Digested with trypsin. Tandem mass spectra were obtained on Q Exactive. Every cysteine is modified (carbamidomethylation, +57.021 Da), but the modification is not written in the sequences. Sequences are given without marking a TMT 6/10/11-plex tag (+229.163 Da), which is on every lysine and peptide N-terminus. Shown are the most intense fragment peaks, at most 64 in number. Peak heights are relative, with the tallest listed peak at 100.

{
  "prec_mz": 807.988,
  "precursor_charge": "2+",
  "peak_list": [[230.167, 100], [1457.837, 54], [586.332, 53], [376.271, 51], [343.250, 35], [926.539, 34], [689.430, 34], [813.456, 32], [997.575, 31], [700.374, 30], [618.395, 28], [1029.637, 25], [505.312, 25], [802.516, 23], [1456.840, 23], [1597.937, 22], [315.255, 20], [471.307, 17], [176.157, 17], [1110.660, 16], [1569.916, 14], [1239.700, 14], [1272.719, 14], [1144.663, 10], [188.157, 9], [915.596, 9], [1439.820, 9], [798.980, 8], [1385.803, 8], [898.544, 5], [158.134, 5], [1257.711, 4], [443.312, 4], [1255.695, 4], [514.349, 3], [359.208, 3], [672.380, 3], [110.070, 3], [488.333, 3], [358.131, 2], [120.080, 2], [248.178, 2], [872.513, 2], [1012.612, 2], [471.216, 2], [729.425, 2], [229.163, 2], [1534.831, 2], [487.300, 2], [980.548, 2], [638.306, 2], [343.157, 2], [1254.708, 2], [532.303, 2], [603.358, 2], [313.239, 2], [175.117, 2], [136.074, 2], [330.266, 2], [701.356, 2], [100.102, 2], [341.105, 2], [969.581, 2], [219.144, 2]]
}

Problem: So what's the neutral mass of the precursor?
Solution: Mass (neutral) 1613.961 Da, computed as (m/z − 1.00728) × 2.

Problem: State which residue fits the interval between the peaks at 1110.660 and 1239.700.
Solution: Spacing 129.040 -> glutamate (E), residue mass 129.043.

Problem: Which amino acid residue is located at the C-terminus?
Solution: It is lysine (K).

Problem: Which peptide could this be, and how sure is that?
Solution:
* LQDNLLALEK | 99%

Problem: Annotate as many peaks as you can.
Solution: 230.167 [whole tag]; 586.332 [b3]; 376.271 [y1]; 343.250 [b1]; 926.539 [b6]; 689.430 [y4]; 813.456 [b5]; 997.575 [b7]; 700.374 [b4]; 618.395 [y3]; 1029.637 [y7]; 505.312 [y2]; 802.516 [y5]; 315.255 [a1]; 471.307 [b2]; 1110.660 [b8]; 1239.700 [b9]; 1272.719 [y9]; 1144.663 [y8]; 915.596 [y6]; 798.980 [precursor-18(2+)]; 898.544 [a6]; 443.312 [a2]; 1255.695 [y9-17]; 672.380 [a4]; 358.131 [internal QDN]; 1012.612 [y7-17]; 471.216 [internal QDNL]; 487.300 [y2-18]; 980.548 [b7-17]; 343.157 [internal DNL]; 1254.708 [y9-18]; 969.581 [a7]

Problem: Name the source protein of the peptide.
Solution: dynamin GTPase (NEMVEDRAFT_v1g174867, A7SVT4), residues 300 to 309.

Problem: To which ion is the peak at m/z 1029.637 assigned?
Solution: m/z 1029.637 is due to y7, that is, the last 7 residues (NLLALEK), charge 1+.

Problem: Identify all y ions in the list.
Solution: y1, y2, y3, y4, y5, y6, y7, y8 and y9.

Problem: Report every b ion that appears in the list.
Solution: b1, b2, b3, b4, b5, b6, b7, b8 and b9.